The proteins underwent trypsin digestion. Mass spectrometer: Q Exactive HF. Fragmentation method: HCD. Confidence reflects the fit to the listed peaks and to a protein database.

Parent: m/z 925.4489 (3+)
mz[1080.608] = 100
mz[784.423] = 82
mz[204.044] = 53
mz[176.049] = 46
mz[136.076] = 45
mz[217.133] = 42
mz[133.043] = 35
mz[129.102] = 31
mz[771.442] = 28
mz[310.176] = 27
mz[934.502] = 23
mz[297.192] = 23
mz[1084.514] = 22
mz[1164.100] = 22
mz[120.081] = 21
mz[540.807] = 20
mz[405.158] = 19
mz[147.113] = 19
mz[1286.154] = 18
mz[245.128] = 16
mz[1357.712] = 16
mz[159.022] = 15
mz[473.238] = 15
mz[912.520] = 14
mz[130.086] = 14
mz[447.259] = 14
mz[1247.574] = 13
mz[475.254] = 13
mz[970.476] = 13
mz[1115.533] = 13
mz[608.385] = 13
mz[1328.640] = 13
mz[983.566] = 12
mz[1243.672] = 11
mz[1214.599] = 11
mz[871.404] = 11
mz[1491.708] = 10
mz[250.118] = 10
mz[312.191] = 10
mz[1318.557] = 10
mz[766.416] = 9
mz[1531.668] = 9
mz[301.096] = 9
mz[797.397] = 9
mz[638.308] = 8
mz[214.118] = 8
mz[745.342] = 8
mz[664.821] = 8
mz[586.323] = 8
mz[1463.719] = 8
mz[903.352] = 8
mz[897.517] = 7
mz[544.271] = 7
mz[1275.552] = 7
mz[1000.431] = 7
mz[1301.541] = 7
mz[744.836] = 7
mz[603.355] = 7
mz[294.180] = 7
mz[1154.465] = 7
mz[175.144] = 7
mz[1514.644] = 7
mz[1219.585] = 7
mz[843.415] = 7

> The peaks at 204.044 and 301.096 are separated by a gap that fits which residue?
Spacing 97.052 -> proline (P), residue mass 97.053.

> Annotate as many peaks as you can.
147.113 is y1 +K; 310.176 is y2 +Y; 473.238 is y3 +Y; 586.323 is y4 +L; 784.423 is y6 +PT; 912.520 is y7 +K; 1080.608 is y9 +PA; 540.807 is y9^2; 1243.672 is y10 +Y; 1357.712 is y11 +N; 1164.100 is y20^2; 1286.154 is y22^2 +PF; 204.044 is b1 +[Carbamyl]-C[Carbamidomethyl]; 301.096 is b2 +P; 1000.431 is b8; 1318.557 is b11 +NGF; 1531.668 is b13 +VN; 129.102 is y1-H2O; 130.086 is y1-NH3; 766.416 is y6-H2O; 1154.465 is b10-NH3; 1301.541 is b11-NH3; 1514.644 is b13-NH3; 176.049 is a1; 214.118 is VN internal; 217.133 is PF-CO internal; 245.128 is PF internal; 294.180 is PTL-H2O internal; 297.192 is PAK internal; 312.191 is PTL internal; 475.254 is PTLY internal; 120.081 is F immonium; 133.043 is C(cam) immonium; 136.076 is Y immonium

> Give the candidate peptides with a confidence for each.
{"[Carbamyl]-C[Carbamidomethyl]PFPSRPDNGFVNYPAKPTLYYK": "90%"}

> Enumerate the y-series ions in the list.
y1, y2, y3, y4, y6, y7, y9, y10, y11, y20 and y22.